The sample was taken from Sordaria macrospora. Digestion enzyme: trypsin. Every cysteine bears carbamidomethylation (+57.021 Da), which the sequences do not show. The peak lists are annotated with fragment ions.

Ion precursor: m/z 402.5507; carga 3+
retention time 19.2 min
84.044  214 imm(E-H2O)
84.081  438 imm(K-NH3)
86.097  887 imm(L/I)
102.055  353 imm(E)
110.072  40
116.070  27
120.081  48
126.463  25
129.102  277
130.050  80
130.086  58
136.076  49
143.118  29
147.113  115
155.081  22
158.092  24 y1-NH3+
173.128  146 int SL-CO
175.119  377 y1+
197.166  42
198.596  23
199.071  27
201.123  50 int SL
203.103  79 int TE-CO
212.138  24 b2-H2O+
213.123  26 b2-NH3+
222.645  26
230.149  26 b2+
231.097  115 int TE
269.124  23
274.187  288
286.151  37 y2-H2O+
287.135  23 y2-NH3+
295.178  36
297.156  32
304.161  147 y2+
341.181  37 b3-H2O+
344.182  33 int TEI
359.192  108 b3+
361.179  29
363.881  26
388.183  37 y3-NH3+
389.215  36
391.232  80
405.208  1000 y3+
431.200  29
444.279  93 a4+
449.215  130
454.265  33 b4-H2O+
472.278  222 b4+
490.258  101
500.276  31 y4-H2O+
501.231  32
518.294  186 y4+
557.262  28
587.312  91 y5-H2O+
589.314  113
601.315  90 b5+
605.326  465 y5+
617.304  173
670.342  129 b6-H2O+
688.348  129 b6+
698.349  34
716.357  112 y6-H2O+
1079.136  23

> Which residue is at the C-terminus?
Arginine (R).

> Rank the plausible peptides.
KTEIESLTER, probability 0.99

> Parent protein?
GRIP domain-containing protein (SMACR_06837, A0A8S8ZL06), residues 376 to 385.